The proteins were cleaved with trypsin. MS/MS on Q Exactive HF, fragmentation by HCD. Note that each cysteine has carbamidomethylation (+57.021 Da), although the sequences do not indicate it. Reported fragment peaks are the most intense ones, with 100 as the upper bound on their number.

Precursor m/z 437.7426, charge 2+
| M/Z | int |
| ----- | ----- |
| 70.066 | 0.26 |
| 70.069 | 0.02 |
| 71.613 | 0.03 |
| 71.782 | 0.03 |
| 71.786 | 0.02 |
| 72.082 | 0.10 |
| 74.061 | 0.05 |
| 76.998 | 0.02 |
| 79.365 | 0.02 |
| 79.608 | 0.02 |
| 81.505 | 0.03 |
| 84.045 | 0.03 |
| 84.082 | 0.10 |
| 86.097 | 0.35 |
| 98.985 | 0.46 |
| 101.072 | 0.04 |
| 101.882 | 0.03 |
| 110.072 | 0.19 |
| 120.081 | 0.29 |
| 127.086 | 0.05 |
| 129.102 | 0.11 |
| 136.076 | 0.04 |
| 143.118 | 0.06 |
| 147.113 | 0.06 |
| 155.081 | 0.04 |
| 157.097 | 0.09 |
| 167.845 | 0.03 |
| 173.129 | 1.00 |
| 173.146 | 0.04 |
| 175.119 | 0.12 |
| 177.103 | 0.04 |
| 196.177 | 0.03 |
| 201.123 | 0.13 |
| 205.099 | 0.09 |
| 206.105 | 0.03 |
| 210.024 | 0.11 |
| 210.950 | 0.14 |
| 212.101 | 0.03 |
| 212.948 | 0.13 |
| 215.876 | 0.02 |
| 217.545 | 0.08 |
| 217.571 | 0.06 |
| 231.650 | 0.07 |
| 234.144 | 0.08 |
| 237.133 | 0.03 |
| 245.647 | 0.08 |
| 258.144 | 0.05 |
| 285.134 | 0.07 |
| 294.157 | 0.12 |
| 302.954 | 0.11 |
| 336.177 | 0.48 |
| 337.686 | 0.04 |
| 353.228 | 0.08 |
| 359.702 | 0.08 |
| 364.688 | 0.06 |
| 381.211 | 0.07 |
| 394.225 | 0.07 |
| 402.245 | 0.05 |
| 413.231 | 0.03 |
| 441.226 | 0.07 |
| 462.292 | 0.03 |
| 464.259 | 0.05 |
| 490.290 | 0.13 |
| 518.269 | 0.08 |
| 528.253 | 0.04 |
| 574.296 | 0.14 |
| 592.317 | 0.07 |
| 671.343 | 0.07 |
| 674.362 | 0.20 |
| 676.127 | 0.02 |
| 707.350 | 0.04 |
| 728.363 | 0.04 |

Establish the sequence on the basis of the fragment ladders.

The precursor sits at m/z 437.7426 with charge 2+, so the neutral mass is 873.471 Da.

The y-ion series, read from the C-terminus, with a start of 19.018 (water plus a proton):
y1 147.113: +128.095 = K
y2 234.144: +87.031 = S
y3 381.211: +147.067 = F
y4 518.269: +137.058 = H
y ion 674.362: +156.093 = a gap that fits R, or G + V (order open)
Remainder from the last y ion to MH+: 200.12 = a gap that fits L/I + S, or T + V (order open)

b series, read from the N-terminus, beginning at a proton (1.007):
b2 201.123: +200.116 = a gap that fits L/I + S, or T + V (order open)
b3 258.144: +57.021 = G
b ion 728.363: +470.219 = an unresolved gap
What is left from the last b ion to MH+ less water: 128.10 = K

Between the cleavages of b 258.144 and y 518.269, by the precursor mass: 99.07 = V

These singly charged ions give only part of the sequence: [gap 200.116]GVHFSK.

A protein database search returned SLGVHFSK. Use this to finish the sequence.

SL accounts for the 200.116 gap (calc. 200.116).
Calculated mass 873.471 Da; observed 873.471 Da.

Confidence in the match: secure
Fragment matches:
147.113: y1
234.144: y2
381.211: y3
518.269: y4
674.362: y6
337.686: y6^2
394.225: y7^2
201.123: b2
258.144: b3
728.363: b7
364.688: b7^2
129.102: y1-H2O
173.129: a2
294.157: internal GVH
72.082: Imm-V
84.082: Imm-K-NH3
86.097: Imm-L/I
110.072: Imm-H
120.081: Imm-F